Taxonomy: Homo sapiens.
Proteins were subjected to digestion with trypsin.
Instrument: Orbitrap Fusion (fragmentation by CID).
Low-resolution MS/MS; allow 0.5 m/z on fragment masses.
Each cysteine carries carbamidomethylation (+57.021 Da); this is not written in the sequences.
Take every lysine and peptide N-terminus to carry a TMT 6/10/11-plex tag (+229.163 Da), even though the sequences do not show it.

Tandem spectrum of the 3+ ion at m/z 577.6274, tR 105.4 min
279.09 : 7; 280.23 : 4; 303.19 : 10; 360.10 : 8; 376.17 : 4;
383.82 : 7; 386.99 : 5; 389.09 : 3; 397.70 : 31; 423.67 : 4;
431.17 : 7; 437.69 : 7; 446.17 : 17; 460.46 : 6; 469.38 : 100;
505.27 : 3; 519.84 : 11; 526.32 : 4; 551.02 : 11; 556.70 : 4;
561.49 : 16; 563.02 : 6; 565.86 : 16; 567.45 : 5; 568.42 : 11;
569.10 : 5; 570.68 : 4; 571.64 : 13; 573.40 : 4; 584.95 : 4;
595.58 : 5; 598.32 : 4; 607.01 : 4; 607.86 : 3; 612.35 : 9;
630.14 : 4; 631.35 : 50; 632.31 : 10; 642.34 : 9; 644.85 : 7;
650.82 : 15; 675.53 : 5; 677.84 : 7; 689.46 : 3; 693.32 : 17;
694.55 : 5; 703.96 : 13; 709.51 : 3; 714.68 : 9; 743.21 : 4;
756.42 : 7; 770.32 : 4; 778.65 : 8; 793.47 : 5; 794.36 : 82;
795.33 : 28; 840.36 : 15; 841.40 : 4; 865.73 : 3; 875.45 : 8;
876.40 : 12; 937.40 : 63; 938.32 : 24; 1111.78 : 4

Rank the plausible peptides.
1. SLSNYPFDFQGAR: very strong, 99%

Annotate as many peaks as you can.
303.19 -> y3, 397.70 -> b5++, 431.17 -> y4, 446.17 -> b6++, 469.38 -> y8++, 519.84 -> b7++, 551.02 -> y9++, 568.42 -> b8-H2O++, 571.64 -> precursor-H2O+++, 631.35 -> b4, 632.31 -> b4 iso1, 650.82 -> b9++, 693.32 -> y6, 714.68 -> b10++, 794.36 -> b5, 795.33 -> b5 iso1, 840.36 -> y7, 841.40 -> y7 iso1, 937.40 -> y8, 938.32 -> y8 iso1

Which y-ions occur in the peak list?
y3, y4, y6, y7, y8 and y9.

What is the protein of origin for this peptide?
Ectonucleoside triphosphate diphosphohydrolase 1 (ENTPD1, P49961), residues 155 to 167.